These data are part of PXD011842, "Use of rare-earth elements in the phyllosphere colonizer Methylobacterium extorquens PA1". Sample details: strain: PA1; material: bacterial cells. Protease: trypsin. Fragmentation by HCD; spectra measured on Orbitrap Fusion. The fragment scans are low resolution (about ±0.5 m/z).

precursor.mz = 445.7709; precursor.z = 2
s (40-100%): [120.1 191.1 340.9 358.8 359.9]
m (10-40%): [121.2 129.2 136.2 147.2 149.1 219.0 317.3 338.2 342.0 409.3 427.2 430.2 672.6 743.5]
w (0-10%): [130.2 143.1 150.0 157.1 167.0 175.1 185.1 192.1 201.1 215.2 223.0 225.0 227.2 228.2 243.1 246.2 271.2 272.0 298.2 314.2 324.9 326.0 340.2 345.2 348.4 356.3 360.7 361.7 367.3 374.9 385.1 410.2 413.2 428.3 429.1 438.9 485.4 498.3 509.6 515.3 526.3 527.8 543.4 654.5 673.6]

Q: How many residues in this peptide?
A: It has 8 residues.

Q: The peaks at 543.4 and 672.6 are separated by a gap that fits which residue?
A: The gap is 129.2, which matches glutamate (E), residue mass 129.0.

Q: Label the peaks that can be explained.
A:
| m/z | ion |
|---|---|
| 147.2 | y1 +K |
| 246.2 | y2 +V |
| 317.3 | y3 +A |
| 543.4 | y5 +LL |
| 672.6 | y6 +E |
| 743.5 | y7 +A |
| 219.0 | b2 +FA |
| 129.2 | y1-H2O |
| 654.5 | y6-H2O |
| 201.1 | b2-H2O |
| 191.1 | a2 |
| 673.6 | y6 iso1 |

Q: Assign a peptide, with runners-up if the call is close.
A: FAELLAVK - high, 99%

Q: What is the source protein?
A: Coenzyme A biosynthesis bifunctional protein CoaBC (coaBC, A0AAX3WCD4), residues 419 to 426.

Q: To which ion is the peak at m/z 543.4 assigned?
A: The peak at m/z 543.4 is y5: the last 5 residues (LLAVK), charge 1+.

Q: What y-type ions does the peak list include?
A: y1, y2, y3, y5, y6 and y7.